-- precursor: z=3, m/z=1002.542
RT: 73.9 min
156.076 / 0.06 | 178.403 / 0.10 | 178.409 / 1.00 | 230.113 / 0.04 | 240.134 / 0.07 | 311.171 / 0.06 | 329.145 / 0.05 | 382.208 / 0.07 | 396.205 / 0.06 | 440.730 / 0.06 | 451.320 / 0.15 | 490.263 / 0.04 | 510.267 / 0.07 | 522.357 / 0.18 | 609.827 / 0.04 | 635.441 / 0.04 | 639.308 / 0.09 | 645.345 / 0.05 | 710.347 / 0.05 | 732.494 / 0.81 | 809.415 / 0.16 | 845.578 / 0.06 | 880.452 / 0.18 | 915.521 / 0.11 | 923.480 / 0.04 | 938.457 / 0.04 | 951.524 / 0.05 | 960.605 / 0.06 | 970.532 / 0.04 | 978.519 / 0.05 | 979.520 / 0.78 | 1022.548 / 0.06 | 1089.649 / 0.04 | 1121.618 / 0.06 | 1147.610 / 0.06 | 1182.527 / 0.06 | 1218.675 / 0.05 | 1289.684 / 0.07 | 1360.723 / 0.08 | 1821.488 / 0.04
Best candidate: [+304.2071]-GGVM[+15.9949]SGAVPAAAAQEAVEEDIPIAK[+304.2071]
Conf.: 0.99
Elemental formula: C118[13C]14H219N29[15N]4O43S; Share of listed intensity explained: 61%; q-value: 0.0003; Protein: Large ribosomal subunit protein bL12m (MRPL12, P52815); Order not shown by the fragments: G1-G6, P9-A10, Q14-E18
Annotated peaks: y4 = 732.494 | b8 = 979.520 | y2 = 522.357 | b7 = 880.452 | b6 = 809.415 | y1 = 451.320 | b8-CH4SO = 915.521 | b13 = 1360.723 | b12 = 1289.684 | internal PAAAA = 382.208 | internal PAAAAQ = 510.267 | internal PAA = 240.134 | b10 = 1147.610 | y6 = 960.605 | internal PAAA = 311.171 | y5 = 845.578 | a8 = 951.524 | internal AQE = 329.145 | y3 = 635.441 | y7 = 1089.649

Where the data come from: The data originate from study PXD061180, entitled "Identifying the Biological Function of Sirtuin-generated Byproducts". The sample derives from Homo sapiens. Proteolysis was carried out with trypsin. MS instrument: Orbitrap Fusion Lumos | fragmentation: HCD.